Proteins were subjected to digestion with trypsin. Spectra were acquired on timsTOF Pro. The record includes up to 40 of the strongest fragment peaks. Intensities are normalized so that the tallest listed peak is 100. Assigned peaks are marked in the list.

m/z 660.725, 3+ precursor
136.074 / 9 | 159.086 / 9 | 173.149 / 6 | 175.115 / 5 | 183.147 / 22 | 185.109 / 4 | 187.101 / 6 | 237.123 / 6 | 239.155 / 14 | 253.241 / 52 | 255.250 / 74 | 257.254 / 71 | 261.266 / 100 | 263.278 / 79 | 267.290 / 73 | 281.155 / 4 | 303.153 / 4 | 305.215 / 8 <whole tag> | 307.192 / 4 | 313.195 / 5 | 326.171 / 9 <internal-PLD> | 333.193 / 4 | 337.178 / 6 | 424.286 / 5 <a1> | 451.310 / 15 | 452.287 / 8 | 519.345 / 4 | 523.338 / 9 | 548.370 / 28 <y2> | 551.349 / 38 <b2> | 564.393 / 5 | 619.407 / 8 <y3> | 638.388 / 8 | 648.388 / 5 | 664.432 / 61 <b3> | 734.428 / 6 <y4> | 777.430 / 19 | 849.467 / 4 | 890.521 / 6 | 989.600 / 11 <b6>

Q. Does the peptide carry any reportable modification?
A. Yes. Modification entry: a TMTpro tag on the N-terminus and a TMTpro tag on K13.

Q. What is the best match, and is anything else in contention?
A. (tmtpro)-FVLPLDVSADAPK(tmtpro)
Probability correct: 99%

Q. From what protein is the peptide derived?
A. Carotenoid-cleaving dioxygenase, mitochondrial (H671_4g12047, A0A061IAI5), residues 415 to 427; the same sequence is also encoded elsewhere (other genes: 1).